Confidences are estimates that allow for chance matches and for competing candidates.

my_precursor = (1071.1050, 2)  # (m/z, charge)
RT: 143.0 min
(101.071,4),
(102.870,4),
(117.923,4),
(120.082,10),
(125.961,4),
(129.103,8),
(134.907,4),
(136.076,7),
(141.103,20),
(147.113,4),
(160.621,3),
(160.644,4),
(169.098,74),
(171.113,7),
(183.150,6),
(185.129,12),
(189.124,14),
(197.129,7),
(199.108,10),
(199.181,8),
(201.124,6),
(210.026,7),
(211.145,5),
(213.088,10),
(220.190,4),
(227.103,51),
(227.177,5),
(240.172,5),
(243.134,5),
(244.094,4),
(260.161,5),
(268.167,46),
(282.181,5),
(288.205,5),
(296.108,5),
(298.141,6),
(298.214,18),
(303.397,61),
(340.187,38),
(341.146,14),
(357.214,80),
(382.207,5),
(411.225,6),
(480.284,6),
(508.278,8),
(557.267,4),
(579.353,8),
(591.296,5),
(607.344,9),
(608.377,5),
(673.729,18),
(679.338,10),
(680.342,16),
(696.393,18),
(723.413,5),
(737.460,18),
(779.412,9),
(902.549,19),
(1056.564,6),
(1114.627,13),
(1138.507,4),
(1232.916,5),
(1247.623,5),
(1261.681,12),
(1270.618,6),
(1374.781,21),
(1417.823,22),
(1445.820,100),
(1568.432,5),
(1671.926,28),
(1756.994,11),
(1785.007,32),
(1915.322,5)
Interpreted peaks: 189.124 is y(2) +VA; 260.161 is y(3) +A; 357.214 is y(4) +P; 696.393 is y(7) +PEL; 185.129 is b(2) +LA; 298.214 is b(3) +L; 902.549 is b(8); 1114.627 is b(10) +PD; 1374.781 is b(12) +FL; 1445.820 is b(13) +A; 723.413 is b(13) 2+; 1671.926 is b(15) +PE; 1785.007 is b(16) +L; 171.113 is y(2)-H2O; 1417.823 is a(13); 1756.994 is a(16); 268.167 is PAV internal; 282.181 is LAP internal; 298.141 is APE internal; 340.187 is PEL internal; 411.225 is LAPE internal; 508.278 is PELPA internal; 607.344 is PELPAV internal; 120.082 is F immonium
Putative peptide: LALLSTFRPDFLAPELPAVA, probability 0.99
Elemental formula: C102H161N23O27
Theoretical neutral mass: 2140.1932 Da
Bonds covered: 10 of 19
Protein's organism: Drosophila melanogaster
Neutral mass: 2140.195 Da
Order not shown by the fragments: L1-A2, L4-R8, P9-D10, F11-L12, P14-E15, V19-A20

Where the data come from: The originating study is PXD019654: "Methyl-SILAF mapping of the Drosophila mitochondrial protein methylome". The analysed material came from Drosophila melanogaster. Proteins were subjected to digestion with trypsin. The peptide ions were fragmented by HCD.